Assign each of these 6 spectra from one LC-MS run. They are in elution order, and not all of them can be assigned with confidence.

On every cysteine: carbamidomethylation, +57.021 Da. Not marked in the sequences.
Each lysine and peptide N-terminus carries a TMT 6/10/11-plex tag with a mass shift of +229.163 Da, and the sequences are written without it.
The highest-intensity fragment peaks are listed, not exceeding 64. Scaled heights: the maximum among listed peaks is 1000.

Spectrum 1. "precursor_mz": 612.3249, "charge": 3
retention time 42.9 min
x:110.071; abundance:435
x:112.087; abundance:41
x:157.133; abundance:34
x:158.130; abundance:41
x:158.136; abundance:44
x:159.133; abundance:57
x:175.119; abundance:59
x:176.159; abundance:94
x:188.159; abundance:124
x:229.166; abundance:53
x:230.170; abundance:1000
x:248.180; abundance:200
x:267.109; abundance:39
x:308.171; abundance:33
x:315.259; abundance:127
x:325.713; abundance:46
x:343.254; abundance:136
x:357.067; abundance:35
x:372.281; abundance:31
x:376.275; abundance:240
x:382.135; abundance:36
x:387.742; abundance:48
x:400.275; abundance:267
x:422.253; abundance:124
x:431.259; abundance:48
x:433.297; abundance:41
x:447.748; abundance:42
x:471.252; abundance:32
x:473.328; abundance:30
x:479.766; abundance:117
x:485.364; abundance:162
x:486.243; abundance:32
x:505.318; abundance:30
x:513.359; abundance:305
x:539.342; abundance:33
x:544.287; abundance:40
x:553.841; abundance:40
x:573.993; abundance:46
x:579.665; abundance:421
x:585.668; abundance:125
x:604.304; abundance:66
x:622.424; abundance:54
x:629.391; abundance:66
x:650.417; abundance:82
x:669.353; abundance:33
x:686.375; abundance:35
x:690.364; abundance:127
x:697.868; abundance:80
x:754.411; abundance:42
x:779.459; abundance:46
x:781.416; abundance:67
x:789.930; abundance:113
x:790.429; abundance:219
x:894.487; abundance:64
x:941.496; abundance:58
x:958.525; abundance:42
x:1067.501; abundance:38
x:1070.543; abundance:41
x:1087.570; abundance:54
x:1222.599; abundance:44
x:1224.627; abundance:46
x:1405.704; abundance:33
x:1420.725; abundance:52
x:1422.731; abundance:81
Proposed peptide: LGIHEDS[+79.9663]QNRK
Probability correct: 99%
Fragment ions: {"whole tag": 230.17, "H immonium": 110.07, "parent-H3PO4 3+": 579.67, "b3": 513.36, "b2": 400.28, "y1": 376.28, "a3": 485.36, "b1": 343.25, "a1": 315.26, "y5-H3PO4 2+": 422.25, "y6-H3PO4 2+": 479.77, "b4": 650.42, "y10-H3PO4 2+": 697.87, "y3-NH3": 629.39, "b6": 894.49, "a4": 622.42, "y7-H3PO4": 1087.57, "y4 2+": 387.74, "b4 2+": 325.71, "y8-H3PO4": 1224.63, "b5": 779.46, "y6-H3PO4": 958.53, "b6 2+": 447.75, "R-NH3 immonium": 112.09, "y7-H3PO4 2+": 544.29, "internal-HE": 267.11, "internal-HED": 382.14, "y9-H3PO4 2+": 669.35, "internal-GIH": 308.17, "a2": 372.28}

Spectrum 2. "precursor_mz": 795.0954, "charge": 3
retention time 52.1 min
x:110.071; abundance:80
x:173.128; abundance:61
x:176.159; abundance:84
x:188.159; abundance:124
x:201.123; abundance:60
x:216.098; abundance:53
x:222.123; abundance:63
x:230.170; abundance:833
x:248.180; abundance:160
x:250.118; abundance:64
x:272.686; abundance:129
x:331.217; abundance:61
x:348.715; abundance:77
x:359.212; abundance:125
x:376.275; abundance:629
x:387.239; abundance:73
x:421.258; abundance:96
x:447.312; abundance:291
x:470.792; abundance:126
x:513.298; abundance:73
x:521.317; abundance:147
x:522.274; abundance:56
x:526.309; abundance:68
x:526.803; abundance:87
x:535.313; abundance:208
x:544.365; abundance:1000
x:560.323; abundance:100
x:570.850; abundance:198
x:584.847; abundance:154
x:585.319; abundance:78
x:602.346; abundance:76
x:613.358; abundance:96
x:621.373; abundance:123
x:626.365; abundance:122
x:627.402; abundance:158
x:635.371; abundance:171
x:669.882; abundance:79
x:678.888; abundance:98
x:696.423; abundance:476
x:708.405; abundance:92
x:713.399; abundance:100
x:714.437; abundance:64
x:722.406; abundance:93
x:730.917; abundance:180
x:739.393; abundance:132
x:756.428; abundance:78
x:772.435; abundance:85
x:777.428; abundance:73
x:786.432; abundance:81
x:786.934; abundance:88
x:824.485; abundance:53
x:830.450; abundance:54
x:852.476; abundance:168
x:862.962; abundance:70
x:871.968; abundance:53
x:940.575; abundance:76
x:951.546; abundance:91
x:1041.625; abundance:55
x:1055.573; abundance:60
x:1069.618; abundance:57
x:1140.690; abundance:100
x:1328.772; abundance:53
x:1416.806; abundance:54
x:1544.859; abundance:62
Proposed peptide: ESRPGLVTVTSSQST[+79.9663]PAK
Probability correct: 90%
Fragment ions: {"y3": 544.37, "whole tag": 230.17, "y1": 376.28, "y2": 447.31, "b8 2+": 535.31, "b10 2+": 635.37, "b6-NH3": 852.48, "y4-H3PO4": 627.40, "b9 2+": 584.85, "b5-NH3": 739.39, "y3 2+": 272.69, "b1": 359.21, "b10-H2O 2+": 626.37, "b12-H2O 2+": 713.40, "b11 2+": 678.89, "b12 2+": 722.41, "b7-NH3": 951.55, "b13 2+ isotope": 786.93, "b8-NH3 2+": 526.80, "b13 2+": 786.43, "b11-H2O 2+": 669.88, "b3-NH3": 585.32, "b3": 602.35, "b13-H2O 2+": 777.43, "b8-H2O 2+": 526.31, "y5-H3PO4": 714.44, "a1": 331.22, "internal-VT-CO": 173.13, "internal-VT": 201.12, "b8": 1069.62, "a8": 1041.63, "internal-SQ": 216.10}

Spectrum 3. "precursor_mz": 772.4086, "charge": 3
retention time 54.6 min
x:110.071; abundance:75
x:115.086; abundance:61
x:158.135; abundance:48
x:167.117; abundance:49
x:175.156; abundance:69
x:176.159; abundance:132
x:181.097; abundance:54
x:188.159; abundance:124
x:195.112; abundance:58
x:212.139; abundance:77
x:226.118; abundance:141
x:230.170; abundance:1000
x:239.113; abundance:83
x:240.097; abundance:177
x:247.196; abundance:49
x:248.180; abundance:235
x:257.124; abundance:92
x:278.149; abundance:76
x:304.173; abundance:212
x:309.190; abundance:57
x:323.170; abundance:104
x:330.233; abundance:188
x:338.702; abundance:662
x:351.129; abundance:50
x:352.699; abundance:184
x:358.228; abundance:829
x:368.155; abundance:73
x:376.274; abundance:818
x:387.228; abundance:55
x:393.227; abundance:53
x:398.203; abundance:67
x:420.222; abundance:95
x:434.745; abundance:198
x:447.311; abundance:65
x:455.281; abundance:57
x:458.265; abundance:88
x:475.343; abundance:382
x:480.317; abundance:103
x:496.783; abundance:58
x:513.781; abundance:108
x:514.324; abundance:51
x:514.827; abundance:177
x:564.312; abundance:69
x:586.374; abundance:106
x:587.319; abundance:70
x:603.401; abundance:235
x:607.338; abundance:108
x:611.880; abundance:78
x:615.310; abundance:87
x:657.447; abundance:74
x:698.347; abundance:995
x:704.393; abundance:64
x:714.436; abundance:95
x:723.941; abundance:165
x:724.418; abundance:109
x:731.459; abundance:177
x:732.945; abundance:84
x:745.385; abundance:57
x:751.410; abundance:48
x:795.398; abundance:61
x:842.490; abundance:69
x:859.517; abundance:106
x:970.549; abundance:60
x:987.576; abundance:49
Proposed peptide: QPCT[+79.9663]PPPQLQQQQVK
Probability correct: 90%
Fragment ions: {"whole tag": 230.17, "b4-H3PO4": 698.35, "b1": 358.23, "y1": 376.27, "y2": 475.34, "y3": 603.40, "a1": 330.23, "y4": 731.46, "internal-PQ": 226.12, "y3-NH3": 586.37, "y5": 859.52, "internal-PPQ": 323.17, "y4-NH3": 714.44, "internal-PPPQ": 420.22, "internal-QQ": 257.12, "b3": 615.31, "a3": 587.32, "internal-PPQLQ": 564.31, "y5-NH3": 842.49, "b5-H3PO4": 795.40, "y6-NH3": 970.55, "internal-PP": 195.11, "b2": 455.28, "y6": 987.58, "internal-PP-CO": 167.12}

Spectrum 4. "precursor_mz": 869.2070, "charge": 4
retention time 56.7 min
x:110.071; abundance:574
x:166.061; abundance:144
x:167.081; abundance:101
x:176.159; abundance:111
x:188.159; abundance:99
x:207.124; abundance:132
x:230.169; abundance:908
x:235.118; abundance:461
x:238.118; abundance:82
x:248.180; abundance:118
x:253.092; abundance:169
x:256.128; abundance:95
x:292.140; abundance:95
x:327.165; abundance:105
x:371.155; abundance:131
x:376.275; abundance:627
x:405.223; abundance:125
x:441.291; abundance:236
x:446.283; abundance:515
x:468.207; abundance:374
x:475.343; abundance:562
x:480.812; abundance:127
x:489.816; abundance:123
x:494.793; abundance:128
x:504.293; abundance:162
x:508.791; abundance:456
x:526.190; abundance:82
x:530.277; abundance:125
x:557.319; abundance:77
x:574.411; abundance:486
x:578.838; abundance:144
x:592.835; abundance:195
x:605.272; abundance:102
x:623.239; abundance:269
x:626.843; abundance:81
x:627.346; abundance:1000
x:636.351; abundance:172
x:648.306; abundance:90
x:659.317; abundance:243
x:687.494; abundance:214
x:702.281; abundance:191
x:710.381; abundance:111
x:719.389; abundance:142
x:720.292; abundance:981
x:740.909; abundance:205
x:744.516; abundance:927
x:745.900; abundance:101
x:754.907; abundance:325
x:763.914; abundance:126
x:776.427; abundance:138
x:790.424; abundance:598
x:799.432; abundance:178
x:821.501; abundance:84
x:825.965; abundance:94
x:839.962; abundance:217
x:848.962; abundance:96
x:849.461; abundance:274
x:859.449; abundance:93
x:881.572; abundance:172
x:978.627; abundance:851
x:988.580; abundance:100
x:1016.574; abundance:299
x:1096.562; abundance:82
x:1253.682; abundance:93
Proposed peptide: GNEEKPAS[+79.9663]PSAAVPPGTDHDPHGLVVK
Probability correct: 80%
Runners-up: GNEEKPASPS[+79.9663]AAVPPGTDHDPHGLVVK (prob. 20%)
Fragment ions for the first candidate: {"b8-H3PO4 2+": 627.35, "y5": 744.52, "whole tag": 230.17, "y7": 978.63, "y1": 376.28, "b12-H3PO4 2+": 790.42, "H immonium": 110.07, "y2": 475.34, "y3": 574.41, "internal-PH": 235.12, "b5 2+": 508.79, "internal-PPGTD": 468.21, "b11-H3PO4 2+": 754.91, "b5": 1016.57, "y14 2+": 849.46, "internal-PGTDHD": 623.24, "b4": 659.32, "y6 2+": 441.29, "b13-H3PO4 2+": 839.96, "y4": 687.49, "b7 2+": 592.84, "y6": 881.57, "internal-DH": 253.09, "internal-PHGLV": 504.29, "b10-H3PO4 2+": 719.39, "internal-PH-CO": 207.12, "internal-PGTD": 371.16, "b3": 530.28, "internal-PHGL": 405.22, "y7 2+": 489.82, "internal-PSAA": 327.17, "a5": 988.58, "internal-PSA": 256.13, "internal-PHG": 292.14, "b8-H3PO4": 1253.68, "internal-PSA-H2O": 238.12, "b6 2+": 557.32}

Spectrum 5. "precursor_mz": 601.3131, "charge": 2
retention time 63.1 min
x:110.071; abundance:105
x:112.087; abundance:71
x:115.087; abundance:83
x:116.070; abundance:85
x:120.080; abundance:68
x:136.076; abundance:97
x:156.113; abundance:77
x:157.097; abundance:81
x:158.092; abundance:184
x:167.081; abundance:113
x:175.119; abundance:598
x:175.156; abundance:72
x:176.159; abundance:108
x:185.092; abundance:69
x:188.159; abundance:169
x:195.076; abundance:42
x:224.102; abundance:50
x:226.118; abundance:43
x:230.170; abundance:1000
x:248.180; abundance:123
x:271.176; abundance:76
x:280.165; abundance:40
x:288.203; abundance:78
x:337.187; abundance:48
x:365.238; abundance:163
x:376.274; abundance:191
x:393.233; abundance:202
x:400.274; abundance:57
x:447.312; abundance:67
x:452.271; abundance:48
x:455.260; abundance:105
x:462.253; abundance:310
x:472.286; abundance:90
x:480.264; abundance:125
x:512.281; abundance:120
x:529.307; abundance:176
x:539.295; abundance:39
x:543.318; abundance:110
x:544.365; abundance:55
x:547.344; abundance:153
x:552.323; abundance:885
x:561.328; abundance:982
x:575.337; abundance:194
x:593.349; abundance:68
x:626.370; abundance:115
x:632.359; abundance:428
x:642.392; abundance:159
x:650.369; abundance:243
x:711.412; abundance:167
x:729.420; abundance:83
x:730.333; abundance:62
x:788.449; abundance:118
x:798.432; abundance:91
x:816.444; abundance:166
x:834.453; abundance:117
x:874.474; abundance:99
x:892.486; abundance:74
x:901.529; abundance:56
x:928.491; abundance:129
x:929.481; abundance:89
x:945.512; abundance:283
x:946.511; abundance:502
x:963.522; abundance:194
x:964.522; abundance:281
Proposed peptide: YS[+79.9663]LGPSLR
Probability correct: 99%
Fragment ions: {"whole tag": 230.17, "parent-H3PO4 2+": 552.32, "y1": 175.12, "b4-H3PO4": 632.36, "b2-H3PO4": 462.25, "b1": 393.23, "b3-H3PO4": 575.34, "y1-NH3": 158.09, "y5": 529.31, "y7-H3PO4": 711.41, "b6-H3PO4": 816.44, "a1": 365.24, "y6": 642.39, "y5-NH3": 512.28, "y4-NH3": 455.26, "Y immonium": 136.08, "y4": 472.29, "y2": 288.20, "y2-NH3": 271.18, "R-NH3 immonium": 112.09, "b4": 730.33}

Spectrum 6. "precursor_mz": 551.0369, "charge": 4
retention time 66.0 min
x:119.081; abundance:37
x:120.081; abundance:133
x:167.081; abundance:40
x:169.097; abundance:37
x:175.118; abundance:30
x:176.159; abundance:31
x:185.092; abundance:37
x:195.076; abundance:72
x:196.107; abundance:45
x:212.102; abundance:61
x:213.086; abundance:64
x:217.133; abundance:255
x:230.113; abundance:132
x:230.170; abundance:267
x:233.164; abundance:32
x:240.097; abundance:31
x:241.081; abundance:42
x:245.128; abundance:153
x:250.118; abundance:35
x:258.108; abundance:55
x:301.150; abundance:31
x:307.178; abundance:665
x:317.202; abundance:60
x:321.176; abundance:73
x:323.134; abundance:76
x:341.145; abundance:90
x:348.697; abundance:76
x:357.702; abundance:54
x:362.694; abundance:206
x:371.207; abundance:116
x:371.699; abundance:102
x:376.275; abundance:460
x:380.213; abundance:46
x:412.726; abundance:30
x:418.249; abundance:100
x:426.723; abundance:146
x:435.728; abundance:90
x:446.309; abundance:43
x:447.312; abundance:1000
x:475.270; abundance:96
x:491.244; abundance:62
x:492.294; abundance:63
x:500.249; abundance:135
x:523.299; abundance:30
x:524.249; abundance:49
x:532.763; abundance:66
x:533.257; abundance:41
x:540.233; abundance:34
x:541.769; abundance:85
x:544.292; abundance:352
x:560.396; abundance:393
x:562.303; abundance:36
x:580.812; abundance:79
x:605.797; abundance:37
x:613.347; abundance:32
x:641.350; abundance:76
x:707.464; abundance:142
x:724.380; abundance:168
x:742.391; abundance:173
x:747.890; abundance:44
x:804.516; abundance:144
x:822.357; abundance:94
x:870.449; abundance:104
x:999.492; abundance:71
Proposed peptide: STGS[+79.9663]PTQETQAPFIAK
Probability correct: 95%
Fragment ions: {"y2": 447.31, "y1": 376.28, "y3": 560.40, "b4-H3PO4": 544.29, "whole tag": 230.17, "internal-PF-CO": 217.13, "b6-H3PO4": 742.39, "internal-PF": 245.13, "y5": 804.52, "y4": 707.46, "F immonium": 120.08, "internal-TQ": 230.11, "b7-H3PO4": 870.45, "b2": 418.25, "b3": 475.27, "b6-H2O": 822.36, "b5-H3PO4": 641.35, "b8-H3PO4": 999.49, "internal-TQ-H2O": 212.10, "b1": 317.20, "internal-QE": 258.11, "internal-AP": 169.10, "internal-TQA": 301.15, "internal-QE-H2O": 240.10}

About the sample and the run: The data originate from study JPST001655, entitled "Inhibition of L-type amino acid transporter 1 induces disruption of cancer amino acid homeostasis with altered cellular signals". Species of origin: Homo sapiens. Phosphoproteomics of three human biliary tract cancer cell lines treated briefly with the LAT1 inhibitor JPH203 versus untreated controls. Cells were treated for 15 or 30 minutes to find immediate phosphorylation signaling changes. The sample: material: biliary tract cancer cells; strain: KKU-213; time: 30 min; extract: Fe(III)-IMAC phosphopeptide enrichment. The peptides come from proteins digested with trypsin. Note that the instrument was Q Exactive.